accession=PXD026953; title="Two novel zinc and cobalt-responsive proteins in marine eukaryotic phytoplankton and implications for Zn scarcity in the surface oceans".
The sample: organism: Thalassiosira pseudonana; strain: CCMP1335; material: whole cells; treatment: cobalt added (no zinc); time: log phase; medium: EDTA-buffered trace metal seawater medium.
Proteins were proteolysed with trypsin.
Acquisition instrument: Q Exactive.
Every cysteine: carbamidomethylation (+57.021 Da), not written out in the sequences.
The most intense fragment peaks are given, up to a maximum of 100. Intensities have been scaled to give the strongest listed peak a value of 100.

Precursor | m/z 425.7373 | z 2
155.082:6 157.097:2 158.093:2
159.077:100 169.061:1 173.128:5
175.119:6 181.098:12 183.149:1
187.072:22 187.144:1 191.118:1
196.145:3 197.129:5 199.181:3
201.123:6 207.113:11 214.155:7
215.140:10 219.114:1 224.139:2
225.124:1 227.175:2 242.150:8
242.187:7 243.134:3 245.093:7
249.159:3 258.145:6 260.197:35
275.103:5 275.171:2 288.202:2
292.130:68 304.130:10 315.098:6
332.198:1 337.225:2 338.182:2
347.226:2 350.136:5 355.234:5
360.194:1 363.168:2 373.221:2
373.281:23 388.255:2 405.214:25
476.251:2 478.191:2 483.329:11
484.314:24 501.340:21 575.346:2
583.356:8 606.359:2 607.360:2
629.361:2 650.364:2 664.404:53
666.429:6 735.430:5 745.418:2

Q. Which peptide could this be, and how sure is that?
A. DAYQILK
ID confidence: 99%

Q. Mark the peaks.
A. 260.197: y2 | 373.281: y3 | 501.340: y4 | 664.404: y5 | 187.072: b2 | 350.136: b3 | 478.191: b4 | 242.187: y2-H2O | 483.329: y4-H2O | 484.314: y4-NH3 | 169.061: b2-H2O | 159.077: a2 | 199.181: IL-CO internal | 214.155: QI-CO internal | 227.175: IL internal | 242.150: QI internal | 292.130: YQ internal | 355.234: QIL internal | 363.168: AYQ internal | 405.214: YQI internal | 476.251: AYQI internal